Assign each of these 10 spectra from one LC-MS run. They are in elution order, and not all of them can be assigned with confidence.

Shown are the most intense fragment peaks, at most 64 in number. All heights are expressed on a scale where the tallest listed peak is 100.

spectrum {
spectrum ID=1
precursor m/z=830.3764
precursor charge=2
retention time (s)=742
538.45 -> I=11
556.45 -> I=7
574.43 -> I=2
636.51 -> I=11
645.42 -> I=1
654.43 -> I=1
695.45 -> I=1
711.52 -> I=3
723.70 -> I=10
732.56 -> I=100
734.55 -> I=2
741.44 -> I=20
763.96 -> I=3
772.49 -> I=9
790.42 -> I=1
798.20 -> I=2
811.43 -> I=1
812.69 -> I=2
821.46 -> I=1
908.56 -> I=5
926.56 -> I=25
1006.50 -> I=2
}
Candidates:
#1 [TMT6plex]-SRT[Phospho]PPS[Phospho]APSQSR	doubtful, 35%
#2 [TMT6plex]-S[Phospho]RTPPS[Phospho]APSQSR	doubtful, 25%
#3 [TMT6plex]-S[Phospho]RT[Phospho]PPSAPSQSR	doubtful, 20%
The doubt is over which residue is modified.
Peak annotations under the best match: 574.43 is y5; 1006.50 is y9; 654.43 is b3 +[TMT6plex]-SRT[Phospho]; 811.43 is y8-H3PO4; 908.56 is y9-H3PO4; 556.45 is b3-H3PO4

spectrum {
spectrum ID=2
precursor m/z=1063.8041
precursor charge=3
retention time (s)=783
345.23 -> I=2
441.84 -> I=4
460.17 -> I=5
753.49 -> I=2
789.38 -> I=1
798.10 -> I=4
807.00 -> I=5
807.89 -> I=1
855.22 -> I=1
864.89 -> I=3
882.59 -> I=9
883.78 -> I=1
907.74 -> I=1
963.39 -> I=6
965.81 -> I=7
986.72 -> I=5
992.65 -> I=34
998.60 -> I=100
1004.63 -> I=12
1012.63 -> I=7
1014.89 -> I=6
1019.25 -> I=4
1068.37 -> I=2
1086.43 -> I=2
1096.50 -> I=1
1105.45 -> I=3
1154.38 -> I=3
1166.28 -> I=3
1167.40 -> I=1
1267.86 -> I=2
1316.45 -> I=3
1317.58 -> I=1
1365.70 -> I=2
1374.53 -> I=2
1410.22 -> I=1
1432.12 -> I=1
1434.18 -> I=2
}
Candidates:
#1 [TMT6plex]-DDS[Phospho]HSAEDS[Phospho]EDEK[TMT6plex]EDHK[TMT6plex]NVR	tentative, 45%
#2 [TMT6plex]-DDSHS[Phospho]AEDS[Phospho]EDEK[TMT6plex]EDHK[TMT6plex]NVR	tentative, 45%
The doubt is over which residue is modified.
Peak annotations under the best match: 882.59 is y5; 441.84 is y5++; 807.00 is y9++; 864.89 is y10++ +D; 1012.63 is y12++ +S[Phospho]E; 345.23 is b1 +[TMT6plex]-D; 460.17 is b2 +D; 1166.28 is b8; 1154.38 is b15++; 963.39 is y12-H3PO4++; 1374.53 is y19-H3PO4++; 1105.45 is b15-H3PO4++; 883.78 is y5 isotope; 1167.40 is b8 isotope

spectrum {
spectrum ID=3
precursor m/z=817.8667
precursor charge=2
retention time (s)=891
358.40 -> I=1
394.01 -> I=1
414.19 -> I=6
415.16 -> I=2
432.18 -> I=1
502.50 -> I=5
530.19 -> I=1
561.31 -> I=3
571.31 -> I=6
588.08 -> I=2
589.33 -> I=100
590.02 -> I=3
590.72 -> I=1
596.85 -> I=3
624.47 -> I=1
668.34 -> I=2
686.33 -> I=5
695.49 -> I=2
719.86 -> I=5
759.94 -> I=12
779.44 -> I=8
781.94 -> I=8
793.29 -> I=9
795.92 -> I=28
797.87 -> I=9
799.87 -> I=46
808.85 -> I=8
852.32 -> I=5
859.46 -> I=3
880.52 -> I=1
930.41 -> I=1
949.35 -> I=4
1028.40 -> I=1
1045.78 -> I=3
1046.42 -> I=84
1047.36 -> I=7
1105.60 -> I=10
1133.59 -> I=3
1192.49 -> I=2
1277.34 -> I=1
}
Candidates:
#1 [TMT6plex]-QGSSPPPPQSS[Phospho]QE	fairly confident, 90%
#2 [TMT6plex]-QGSSPPPPQS[Phospho]SQE	doubtful, 10%
The doubt is over which residue is modified.
Theoretical neutral mass: 1633.7188 Da; Matched intensity: 60%
Peak annotations under the best match: 530.19 is y4; 852.32 is y7 +PPQ; 949.35 is y8 +P; 1046.42 is y9 +P; 1133.59 is y10 +S; 589.33 is b4; 686.33 is b5 +P; 880.52 is b7 +PP; 1105.60 is b9 +PQ; 1192.49 is b10 +S; 432.18 is y4-H3PO4; 1028.40 is y9-H2O; 571.31 is b4-H2O; 668.34 is b5-H2O; 561.31 is a4; 808.85 is precursor-H2O++; 1047.36 is y9 isotope

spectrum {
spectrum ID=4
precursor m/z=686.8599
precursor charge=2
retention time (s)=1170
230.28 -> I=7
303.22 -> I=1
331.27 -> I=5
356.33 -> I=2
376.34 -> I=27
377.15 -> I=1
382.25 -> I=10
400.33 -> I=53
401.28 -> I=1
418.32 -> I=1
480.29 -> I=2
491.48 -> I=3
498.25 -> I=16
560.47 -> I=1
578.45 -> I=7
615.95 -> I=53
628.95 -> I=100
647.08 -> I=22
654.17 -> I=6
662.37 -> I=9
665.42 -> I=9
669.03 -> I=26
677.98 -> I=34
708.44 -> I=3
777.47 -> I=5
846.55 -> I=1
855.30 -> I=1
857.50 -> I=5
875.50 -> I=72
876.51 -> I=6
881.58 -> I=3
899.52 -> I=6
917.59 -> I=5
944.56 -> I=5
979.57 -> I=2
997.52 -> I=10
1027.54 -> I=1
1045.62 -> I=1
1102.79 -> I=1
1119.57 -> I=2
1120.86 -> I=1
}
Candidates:
#1 [TMT6plex]-TS[Phospho]PLSSDK[TMT6plex]	confident, 99%
Theoretical neutral mass: 1371.7053 Da; Matched intensity: 51%
Peak annotations: 376.34 is y1 +K[TMT6plex]; 491.48 is y2 +D; 578.45 is y3 +S; 665.42 is y4 +S; 875.50 is y6 +PL; 331.27 is b1 +[TMT6plex]-T; 498.25 is b2 +S[Phospho]; 708.44 is b4 +PL; 997.52 is b7 +SSD; 857.50 is y6-H2O; 944.56 is y7-H3PO4; 400.33 is b2-H3PO4; 480.29 is b2-H2O; 777.47 is b5-H2O; 899.52 is b7-H3PO4; 303.22 is a1; 677.98 is precursor-H2O++; 377.15 is y1 isotope; 401.28 is b2-H3PO4 isotope; 876.51 is y6 isotope

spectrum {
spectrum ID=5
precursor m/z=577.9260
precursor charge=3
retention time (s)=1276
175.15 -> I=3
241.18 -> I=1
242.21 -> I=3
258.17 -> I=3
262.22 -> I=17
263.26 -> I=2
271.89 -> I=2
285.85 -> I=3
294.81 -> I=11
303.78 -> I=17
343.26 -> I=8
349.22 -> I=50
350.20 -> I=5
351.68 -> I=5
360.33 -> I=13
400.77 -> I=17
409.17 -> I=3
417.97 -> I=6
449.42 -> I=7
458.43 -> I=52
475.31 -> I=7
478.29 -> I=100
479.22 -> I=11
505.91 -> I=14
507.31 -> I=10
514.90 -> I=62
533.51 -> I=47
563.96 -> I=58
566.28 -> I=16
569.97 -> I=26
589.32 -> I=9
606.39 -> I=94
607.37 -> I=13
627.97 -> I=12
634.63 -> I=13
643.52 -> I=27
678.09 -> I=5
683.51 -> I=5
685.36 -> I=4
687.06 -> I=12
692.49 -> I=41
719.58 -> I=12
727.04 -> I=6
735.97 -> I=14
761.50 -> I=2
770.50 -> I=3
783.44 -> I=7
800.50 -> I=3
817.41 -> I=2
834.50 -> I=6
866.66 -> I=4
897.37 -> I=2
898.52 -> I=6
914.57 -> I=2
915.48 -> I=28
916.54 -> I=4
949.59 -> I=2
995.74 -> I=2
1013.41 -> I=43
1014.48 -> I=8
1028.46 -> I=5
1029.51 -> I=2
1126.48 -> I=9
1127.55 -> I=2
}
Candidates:
#1 [TMT6plex]-SIS[Phospho]ADDDLQESSR	tentative, 50%
#2 [TMT6plex]-S[Phospho]ISADDDLQESSR	tentative, 45%
The doubt is over which residue is modified.
Peak annotations under the best match: 175.15 is y1 +R; 262.22 is y2 +S; 349.22 is y3 +S; 478.29 is y4 +E; 606.39 is y5 +Q; 303.78 is y5++; 360.33 is y6++ +L; 834.50 is y7 +D; 417.97 is y7++; 475.31 is y8++ +D; 783.44 is b5; 898.52 is b6 +D; 1013.41 is b7 +D; 507.31 is b7++; 1126.48 is b8 +L; 563.96 is b8++; 627.97 is b9++ +Q; 692.49 is b10++ +E; 735.97 is b11++ +S; 589.32 is y5-NH3; 817.41 is y7-NH3; 685.36 is b5-H3PO4; 343.26 is b5-H3PO4++; 800.50 is b6-H3PO4; 400.77 is b6-H3PO4++; 915.48 is b7-H3PO4; 458.43 is b7-H3PO4++; 514.90 is b8-H3PO4++; 643.52 is b10-H3PO4++; 683.51 is b10-H2O++; 687.06 is b11-H3PO4++; 727.04 is b11-H2O++; 770.50 is b12-H2O++; 350.20 is y3 isotope; 479.22 is y4 isotope; 607.37 is y5 isotope; 916.54 is b7-H3PO4 isotope; 1014.48 is b7 isotope; 1127.55 is b8 isotope

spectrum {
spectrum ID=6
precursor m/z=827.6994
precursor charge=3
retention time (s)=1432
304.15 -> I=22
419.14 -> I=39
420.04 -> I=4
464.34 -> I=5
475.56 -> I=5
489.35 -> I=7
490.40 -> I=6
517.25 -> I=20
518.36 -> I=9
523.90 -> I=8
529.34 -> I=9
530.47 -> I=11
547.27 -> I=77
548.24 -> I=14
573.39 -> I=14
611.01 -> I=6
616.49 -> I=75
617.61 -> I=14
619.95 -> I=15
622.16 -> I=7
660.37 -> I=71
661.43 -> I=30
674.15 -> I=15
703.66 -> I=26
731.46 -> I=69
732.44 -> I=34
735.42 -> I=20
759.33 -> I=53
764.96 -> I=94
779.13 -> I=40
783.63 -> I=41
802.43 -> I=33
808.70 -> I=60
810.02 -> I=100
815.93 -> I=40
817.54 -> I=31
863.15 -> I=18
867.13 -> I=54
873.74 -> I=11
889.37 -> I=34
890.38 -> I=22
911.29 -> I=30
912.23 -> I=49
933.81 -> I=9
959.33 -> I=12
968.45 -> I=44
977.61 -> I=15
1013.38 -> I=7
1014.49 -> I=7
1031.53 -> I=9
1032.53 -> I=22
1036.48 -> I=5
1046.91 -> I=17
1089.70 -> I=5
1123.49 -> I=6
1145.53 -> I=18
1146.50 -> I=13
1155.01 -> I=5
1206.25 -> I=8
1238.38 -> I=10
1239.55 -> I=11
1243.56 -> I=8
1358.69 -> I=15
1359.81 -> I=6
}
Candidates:
#1 [TMT6plex]-SSIVSNC[Carbamidomethyl]S[Phospho]VDSM[Oxidation]SAALQDER	leaning, 80%
#2 [TMT6plex]-SSIVSNC[Carbamidomethyl]SVDS[Phospho]M[Oxidation]SAALQDER	doubtful, 15%
The doubt is over which residue is modified.
Peak annotations under the best match: 304.15 is y2 +ER; 419.14 is y3 +D; 547.27 is y4 +Q; 660.37 is y5 +L; 731.46 is y6 +A; 802.43 is y7 +A; 889.37 is y8 +S; 1036.48 is y9 +M[Oxidation]; 1123.49 is y10 +S; 1238.38 is y11 +D; 619.95 is y11++; 517.25 is b3 +[TMT6plex]-SSI; 616.49 is b4 +V; 817.54 is b6 +SN; 977.61 is b7 +C[Carbamidomethyl]; 1243.56 is b9 +S[Phospho]V; 1358.69 is b10 +D; 911.29 is b15++; 1089.70 is b18++ +LQD; 529.34 is y4-H2O; 611.01 is y11-H2O++; 523.90 is b8-H3PO4++; 867.13 is b14-H2O++; 703.66 is b5 or y13-H3PO4++; 933.81 is y16++ or y17-H3PO4++; 420.04 is y3 isotope; 518.36 is b3 isotope; 548.24 is y4 isotope; 617.61 is b4 isotope; 661.43 is y5 isotope; 732.44 is y6 isotope; 890.38 is y8 isotope; 1359.81 is b10 isotope

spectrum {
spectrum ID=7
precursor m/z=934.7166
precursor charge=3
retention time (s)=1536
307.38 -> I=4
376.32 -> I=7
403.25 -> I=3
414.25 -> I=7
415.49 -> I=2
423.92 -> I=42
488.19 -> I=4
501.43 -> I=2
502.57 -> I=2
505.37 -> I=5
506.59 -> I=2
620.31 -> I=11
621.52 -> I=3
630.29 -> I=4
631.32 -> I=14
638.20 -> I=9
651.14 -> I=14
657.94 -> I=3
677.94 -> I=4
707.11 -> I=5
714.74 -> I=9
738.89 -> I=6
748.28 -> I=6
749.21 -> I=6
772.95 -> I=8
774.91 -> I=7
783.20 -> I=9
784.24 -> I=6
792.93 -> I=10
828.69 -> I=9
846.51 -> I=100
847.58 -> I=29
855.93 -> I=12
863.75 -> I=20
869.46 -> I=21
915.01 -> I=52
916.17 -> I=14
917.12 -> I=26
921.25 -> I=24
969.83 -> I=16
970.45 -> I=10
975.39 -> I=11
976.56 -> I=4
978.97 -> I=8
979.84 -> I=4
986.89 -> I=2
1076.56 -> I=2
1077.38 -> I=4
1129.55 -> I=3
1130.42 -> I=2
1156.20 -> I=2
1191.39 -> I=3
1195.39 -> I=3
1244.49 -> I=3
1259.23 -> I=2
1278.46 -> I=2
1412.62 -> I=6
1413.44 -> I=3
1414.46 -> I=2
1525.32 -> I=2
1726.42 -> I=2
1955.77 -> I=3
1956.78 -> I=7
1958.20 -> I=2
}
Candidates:
#1 [TMT6plex]-AISEDS[Phospho]GC[Carbamidomethyl]DS[Phospho]VTDTEPEDEK[TMT6plex]	fairly confident, 85%
#2 [TMT6plex]-AISEDS[Phospho]GC[Carbamidomethyl]DSVT[Phospho]DTEPEDEK[TMT6plex]	doubtful, 5%
The doubt is over which residue is modified.
Theoretical neutral mass: 2801.1281 Da; Matched intensity: 52%
Peak annotations under the best match: 376.32 is y1 +K[TMT6plex]; 505.37 is y2 +E; 620.31 is y3 +D; 846.51 is y5 +PE; 423.92 is y5++; 975.39 is y6 +E; 1076.56 is y7 +T; 1191.39 is y8 +D; 917.12 is y13++; 414.25 is b2 +[TMT6plex]-AI; 501.43 is b3 +S; 630.29 is b4 +E; 1129.55 is b8; 1244.49 is b9 +D; 1726.42 is b13; 863.75 is b13++; 1956.78 is b15 +TE; 978.97 is b15++; 1412.62 is b11-H3PO4; 969.83 is b15-H2O++; 1955.77 is b16-H3PO4; 847.58 is y5 isotope; 976.56 is y6 isotope; 1130.42 is b8 isotope; 1413.44 is b11-H3PO4 isotope

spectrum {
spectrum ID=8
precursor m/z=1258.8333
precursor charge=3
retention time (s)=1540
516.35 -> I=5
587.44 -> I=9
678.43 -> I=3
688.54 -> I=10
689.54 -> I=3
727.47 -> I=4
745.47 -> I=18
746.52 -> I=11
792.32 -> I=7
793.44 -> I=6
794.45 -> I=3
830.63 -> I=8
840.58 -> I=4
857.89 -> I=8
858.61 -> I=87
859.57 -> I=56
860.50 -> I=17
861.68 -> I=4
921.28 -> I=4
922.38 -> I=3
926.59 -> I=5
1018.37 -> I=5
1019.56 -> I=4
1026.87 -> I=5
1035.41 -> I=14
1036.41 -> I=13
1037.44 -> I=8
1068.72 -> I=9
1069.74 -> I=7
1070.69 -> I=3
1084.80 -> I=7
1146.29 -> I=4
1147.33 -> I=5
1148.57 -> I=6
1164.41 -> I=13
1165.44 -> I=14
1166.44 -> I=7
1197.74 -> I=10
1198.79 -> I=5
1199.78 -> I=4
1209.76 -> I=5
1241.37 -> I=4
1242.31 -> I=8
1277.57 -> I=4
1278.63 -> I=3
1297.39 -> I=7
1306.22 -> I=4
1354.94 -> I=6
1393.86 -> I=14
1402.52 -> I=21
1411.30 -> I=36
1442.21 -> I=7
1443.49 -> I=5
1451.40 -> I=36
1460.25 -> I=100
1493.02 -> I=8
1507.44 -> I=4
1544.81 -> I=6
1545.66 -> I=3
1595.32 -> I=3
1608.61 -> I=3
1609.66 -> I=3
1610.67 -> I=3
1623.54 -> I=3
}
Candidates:
#1 [TMT6plex]-GASAATGIPLES[Phospho]DEDSNDNDNDIENENC[Carbamidomethyl]M[Oxidation]HTN	leaning, 65%
#2 [TMT6plex]-GASAATGIPLESDEDS[Phospho]NDNDNDIENENC[Carbamidomethyl]M[Oxidation]HTN	doubtful, 25%
The doubt is over which residue is modified.
Peak annotations under the best match: 678.43 is y5; 792.32 is y6 +N; 921.28 is y7 +E; 1035.41 is y8 +N; 1164.41 is y9 +E; 1277.57 is y10 +I; 1148.57 is y19++; 516.35 is b4; 587.44 is b5 +A; 688.54 is b6 +T; 745.47 is b7 +G; 858.61 is b8 +I; 1068.72 is b10 +PL; 1197.74 is b11 +E; 1306.22 is b23++; 1018.37 is y8-NH3; 727.47 is b7-H2O; 840.58 is b8-H2O; 689.54 is b6 isotope; 746.52 is b7 isotope; 859.57 is b8 isotope; 922.38 is y7 isotope; 1019.56 is y8-NH3 isotope; 1069.74 is b10 isotope; 1198.79 is b11 isotope; 1278.63 is y10 isotope

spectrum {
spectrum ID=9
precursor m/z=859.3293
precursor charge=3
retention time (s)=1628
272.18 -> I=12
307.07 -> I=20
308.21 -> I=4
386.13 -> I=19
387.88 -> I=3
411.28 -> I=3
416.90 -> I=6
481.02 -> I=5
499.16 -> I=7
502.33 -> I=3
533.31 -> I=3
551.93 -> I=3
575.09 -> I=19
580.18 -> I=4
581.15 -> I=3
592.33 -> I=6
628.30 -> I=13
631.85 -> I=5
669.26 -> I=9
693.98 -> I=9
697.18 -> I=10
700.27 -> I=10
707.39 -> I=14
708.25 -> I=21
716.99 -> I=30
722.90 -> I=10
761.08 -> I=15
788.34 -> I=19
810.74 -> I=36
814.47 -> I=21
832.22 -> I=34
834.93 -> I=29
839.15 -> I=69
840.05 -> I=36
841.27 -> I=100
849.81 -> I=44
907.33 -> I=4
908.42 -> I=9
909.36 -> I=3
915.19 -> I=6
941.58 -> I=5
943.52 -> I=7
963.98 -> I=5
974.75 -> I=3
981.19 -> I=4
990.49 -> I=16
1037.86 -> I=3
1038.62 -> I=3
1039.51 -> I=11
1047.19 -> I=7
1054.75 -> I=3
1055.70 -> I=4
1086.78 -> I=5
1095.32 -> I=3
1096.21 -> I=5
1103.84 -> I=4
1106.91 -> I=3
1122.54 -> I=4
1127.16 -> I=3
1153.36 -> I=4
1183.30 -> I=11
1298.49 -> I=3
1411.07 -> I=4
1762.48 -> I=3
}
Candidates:
#1 [TMT6plex]-SSES[Phospho]S[Phospho]C[Carbamidomethyl]GVDGDYEDAELNPR	leaning, 80%
Peak annotations: 272.18 is y2 +PR; 386.13 is y3 +N; 499.16 is y4 +L; 628.30 is y5 +E; 814.47 is y7 +DA; 943.52 is y8 +E; 697.18 is y12++; 533.31 is b3 +[TMT6plex]-SSE; 700.27 is b4 +S[Phospho]; 1183.30 is b8; 1298.49 is b9 +D; 1762.48 is b13; 974.75 is b15++ +DA; 1039.51 is b16++ +E; 1037.86 is y18-H3PO4++; 669.26 is b10-H2O++; 990.49 is b16-H3PO4++; 1103.84 is b18-H3PO4++

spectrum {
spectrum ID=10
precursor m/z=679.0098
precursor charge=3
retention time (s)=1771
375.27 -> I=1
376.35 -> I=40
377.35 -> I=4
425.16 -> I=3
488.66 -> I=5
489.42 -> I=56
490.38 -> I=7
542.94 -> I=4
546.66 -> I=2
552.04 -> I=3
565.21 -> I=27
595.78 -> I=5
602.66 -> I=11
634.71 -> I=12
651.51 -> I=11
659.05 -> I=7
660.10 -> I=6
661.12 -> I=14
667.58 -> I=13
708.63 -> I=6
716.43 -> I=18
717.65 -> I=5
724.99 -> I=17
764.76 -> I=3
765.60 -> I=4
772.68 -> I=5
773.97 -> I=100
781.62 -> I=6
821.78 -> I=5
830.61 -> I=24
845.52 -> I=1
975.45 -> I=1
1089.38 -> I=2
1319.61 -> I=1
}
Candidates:
#1 [TMT6plex]-FSAAS[Phospho]SDNTENLIK[TMT6plex]	tentative, 45%
#2 [TMT6plex]-FS[Phospho]AASSDNTENLIK[TMT6plex]	doubtful, 25%
#3 [TMT6plex]-FSAASS[Phospho]DNTENLIK[TMT6plex]	doubtful, 25%
The doubt is over which residue is modified.
Peak annotations under the best match: 376.35 is y1 +K[TMT6plex]; 489.42 is y2 +I; 602.66 is y3 +L; 716.43 is y4 +N; 845.52 is y5 +E; 377.35 is b1 +[TMT6plex]-F; 975.45 is b7; 595.78 is b9++ +NT; 1319.61 is b10 +E; 773.97 is b12++ +NL; 830.61 is b13++ +I; 651.51 is b10-H2O++; 724.99 is b12-H3PO4++; 781.62 is b13-H3PO4++; 490.38 is y2 isotope

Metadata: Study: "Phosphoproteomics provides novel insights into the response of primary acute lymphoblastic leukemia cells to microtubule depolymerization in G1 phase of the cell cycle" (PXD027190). Source organism: Homo sapiens. Sample conditions: strain: ALL-5 primary acute lymphoblastic leukemia cells; material: cells (G1 phase, elutriated); health: acute lymphoblastic leukemia; medium: Iscove's Modified Dulbecco's Medium with supplements; extract: phosphopeptide enriched (TiO2 and Fe-NTA). Digestion enzyme: trypsin. Note that the instrument was Orbitrap Fusion Lumos. Expect fragment mass errors of up to 0.5 m/z.